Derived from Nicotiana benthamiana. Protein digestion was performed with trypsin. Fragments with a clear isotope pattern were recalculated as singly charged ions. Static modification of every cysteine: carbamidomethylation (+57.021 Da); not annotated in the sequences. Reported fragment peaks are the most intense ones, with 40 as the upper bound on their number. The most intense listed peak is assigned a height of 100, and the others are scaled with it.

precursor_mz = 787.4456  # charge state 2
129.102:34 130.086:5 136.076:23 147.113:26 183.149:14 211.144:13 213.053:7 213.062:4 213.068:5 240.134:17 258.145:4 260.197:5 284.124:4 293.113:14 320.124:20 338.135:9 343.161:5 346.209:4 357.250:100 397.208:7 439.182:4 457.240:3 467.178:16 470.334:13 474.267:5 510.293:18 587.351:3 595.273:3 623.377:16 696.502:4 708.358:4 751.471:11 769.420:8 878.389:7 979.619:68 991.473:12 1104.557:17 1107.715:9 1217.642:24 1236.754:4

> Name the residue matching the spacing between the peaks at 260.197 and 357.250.
A residue mass of 97.053, that of proline (P), matches the observed gap of 97.053.

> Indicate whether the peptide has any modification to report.
Nope.

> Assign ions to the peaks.
147.113 y1 +K; 260.197 y2 +I; 357.250 y3 +P; 470.334 y4 +I; 696.502 y6 +LI; 979.619 y9 +PAD; 1107.715 y10 +K; 1236.754 y11 +E; 338.135 b3 +SSY; 467.178 b4 +E; 595.273 b5 +K; 878.389 b8 +PAD; 991.473 b9 +L; 1104.557 b10 +I; 1217.642 b11 +I; 129.102 y1-H2O; 130.086 y1-NH3; 320.124 b3-H2O; 439.182 a4; 183.149 IP-CO internal; 211.144 IP internal; 240.134 EK-H2O internal; 258.145 EK internal; 284.124 PAD internal; 293.113 YE internal; 397.208 PADL internal; 510.293 PADLI internal; 623.377 PADLII internal; 136.076 imm. Y

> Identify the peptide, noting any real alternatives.
SSYEKPADLIIPIK, 99%

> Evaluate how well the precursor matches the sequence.
Calculation gives m/z 787.4454, hence an error of +0.2 ppm.

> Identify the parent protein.
Peptide-N4-(N-acetyl-beta- glucosaminyl)asparagine amidase A-like (LOC104220039, A0A1U7W3D8, Nicotiana sylvestris), residues 194 to 207.

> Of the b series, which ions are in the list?
b3, b4, b5, b8, b9, b10 and b11.

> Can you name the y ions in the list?
y1, y2, y3, y4, y6, y9, y10 and y11.